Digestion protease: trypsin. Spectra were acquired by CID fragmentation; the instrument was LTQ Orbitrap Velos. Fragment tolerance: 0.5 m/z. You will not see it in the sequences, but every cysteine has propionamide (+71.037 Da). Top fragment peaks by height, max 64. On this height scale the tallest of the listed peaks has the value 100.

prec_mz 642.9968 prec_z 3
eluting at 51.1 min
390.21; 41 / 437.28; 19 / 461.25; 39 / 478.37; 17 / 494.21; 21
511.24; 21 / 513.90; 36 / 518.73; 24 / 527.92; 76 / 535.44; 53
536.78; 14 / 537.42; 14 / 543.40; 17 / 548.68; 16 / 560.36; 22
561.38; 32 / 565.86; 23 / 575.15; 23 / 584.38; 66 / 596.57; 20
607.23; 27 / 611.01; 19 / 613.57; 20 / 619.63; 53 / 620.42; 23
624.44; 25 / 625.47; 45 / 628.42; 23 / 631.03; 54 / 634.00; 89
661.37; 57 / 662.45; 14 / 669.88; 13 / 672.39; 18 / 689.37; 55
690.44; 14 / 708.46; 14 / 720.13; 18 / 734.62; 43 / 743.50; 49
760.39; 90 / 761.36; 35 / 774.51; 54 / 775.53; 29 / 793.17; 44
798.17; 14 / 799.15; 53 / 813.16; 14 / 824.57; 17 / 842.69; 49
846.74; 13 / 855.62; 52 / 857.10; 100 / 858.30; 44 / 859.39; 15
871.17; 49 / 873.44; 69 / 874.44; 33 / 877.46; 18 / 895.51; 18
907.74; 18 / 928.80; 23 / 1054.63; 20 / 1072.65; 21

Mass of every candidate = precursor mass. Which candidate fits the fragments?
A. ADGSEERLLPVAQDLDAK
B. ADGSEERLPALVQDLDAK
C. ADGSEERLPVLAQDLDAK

Which one? C, ADGSEERLPVLAQDLDAK.

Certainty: 0.99
What each peak is:
| m/z | ion |
|---|---|
| 561.38 | y5 |
| 689.37 | y6 |
| 760.39 | y7 |
| 873.44 | y8 |
| 437.28 | y8++ |
| 535.44 | y10++ |
| 669.88 | y12++ |
| 734.62 | y13++ |
| 799.15 | y14++ |
| 842.69 | y15++ |
| 871.17 | y16++ |
| 928.80 | y17++ |
| 1054.63 | b10 |
| 527.92 | b10++ |
| 584.38 | b11++ |
| 798.17 | b15++ |
| 855.62 | b16++ |
| 672.39 | y6-NH3 |
| 611.01 | b12-H2O++ |
| 619.63 | y17+++ or b12++ |
| 690.44 | y6 iso1 |
| 761.36 | y7 iso1 |
| 874.44 | y8 iso1 |